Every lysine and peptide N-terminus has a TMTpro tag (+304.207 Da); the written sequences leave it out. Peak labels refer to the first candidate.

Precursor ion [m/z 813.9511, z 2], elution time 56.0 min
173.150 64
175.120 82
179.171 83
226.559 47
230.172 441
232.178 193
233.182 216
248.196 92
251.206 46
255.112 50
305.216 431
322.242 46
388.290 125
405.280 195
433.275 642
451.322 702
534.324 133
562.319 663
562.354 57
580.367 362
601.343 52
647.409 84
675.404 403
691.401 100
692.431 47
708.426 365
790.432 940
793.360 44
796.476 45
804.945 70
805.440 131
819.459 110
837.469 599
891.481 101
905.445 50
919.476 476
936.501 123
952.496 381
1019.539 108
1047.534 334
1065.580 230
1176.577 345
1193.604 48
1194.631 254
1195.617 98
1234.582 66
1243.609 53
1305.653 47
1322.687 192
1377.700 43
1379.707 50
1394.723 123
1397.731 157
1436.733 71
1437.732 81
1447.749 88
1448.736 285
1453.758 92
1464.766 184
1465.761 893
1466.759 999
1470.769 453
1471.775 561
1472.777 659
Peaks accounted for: y1 at 451.322; y2 at 580.367; y3 at 708.426; y4 at 837.469; y5 at 952.496; y6 at 1065.580; y7 at 1194.631; b1 at 433.275; b2 at 562.319; b3 at 675.404; b4 at 790.432; b5 at 919.476; b6 at 1047.534; b7 at 1176.577; y2-H2O at 562.354; y3-NH3 at 691.401; y4-H2O at 819.459; a1 at 405.280; a2 at 534.324; a3 at 647.409; a5 at 891.481; a6 at 1019.539; p-H2O²⁺ at 804.945; p-NH3²⁺ at 805.440; tag ion at 305.216
Top hit: QELDEQEK
ID confidence: confident
Runners-up: none
Precursor mass error: +7.3 ppm
Matched intensity: 54%
Bond coverage: 7 of 7
From protein: Structural maintenance of chromosomes flexible hinge domain-containing protein 1 (Smchd1, Q6P5D8)
Residues: 1944-1951
Taxon: Mus musculus

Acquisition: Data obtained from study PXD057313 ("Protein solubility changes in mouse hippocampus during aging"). Sampled organism(s): Mus musculus. Digested with trypsin. Run on Orbitrap Exploris 480, fragmented with HCD.